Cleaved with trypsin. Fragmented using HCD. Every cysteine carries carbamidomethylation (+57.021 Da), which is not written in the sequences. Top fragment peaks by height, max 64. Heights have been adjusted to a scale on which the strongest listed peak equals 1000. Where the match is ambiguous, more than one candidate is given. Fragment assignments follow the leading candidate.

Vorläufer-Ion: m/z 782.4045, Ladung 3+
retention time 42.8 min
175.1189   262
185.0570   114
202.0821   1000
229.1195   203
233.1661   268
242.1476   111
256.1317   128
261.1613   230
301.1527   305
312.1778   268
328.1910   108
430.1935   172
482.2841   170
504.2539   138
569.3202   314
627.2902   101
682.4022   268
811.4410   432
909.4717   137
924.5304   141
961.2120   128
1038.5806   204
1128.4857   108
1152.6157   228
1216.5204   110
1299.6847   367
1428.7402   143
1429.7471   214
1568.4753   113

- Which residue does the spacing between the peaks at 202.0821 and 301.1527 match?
  With a residue mass of 99.0684, valine (V) matches the gap of 99.0706.

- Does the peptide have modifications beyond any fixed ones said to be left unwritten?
  None to report.

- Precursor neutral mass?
  Multiplying (m/z − 1.00728) by 3 gives a neutral mass of 2344.192 Da.

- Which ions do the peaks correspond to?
  y1 = 175.1189; y2 = 312.1778; y4 = 482.2841; y5 = 569.3202; y6 = 682.4022; y7 = 811.4410; y8 = 924.5304; y9 = 1038.5806; y10 = 1152.6157; y11 = 1299.6847; y12 = 1428.7402; b2 = 202.0821; b3 = 301.1527; b4 = 430.1935; b2-17 = 185.0570; int(VE) = 229.1195; int(FL-28) = 233.1661; int(FL) = 261.1613; y12+i = 1429.7471

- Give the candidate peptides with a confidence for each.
  #1 SNVEVFLQEFNNLEISAVHR | 99%

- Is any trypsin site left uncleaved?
  It has none.

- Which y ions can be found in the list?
  y1, y2, y4, y5, y6, y7, y8, y9, y10, y11 and y12.

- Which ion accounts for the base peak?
  m/z 202.0821 is due to b2, that is, the first 2 residues (SN), charge 1+.

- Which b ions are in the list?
  b2, b3 and b4.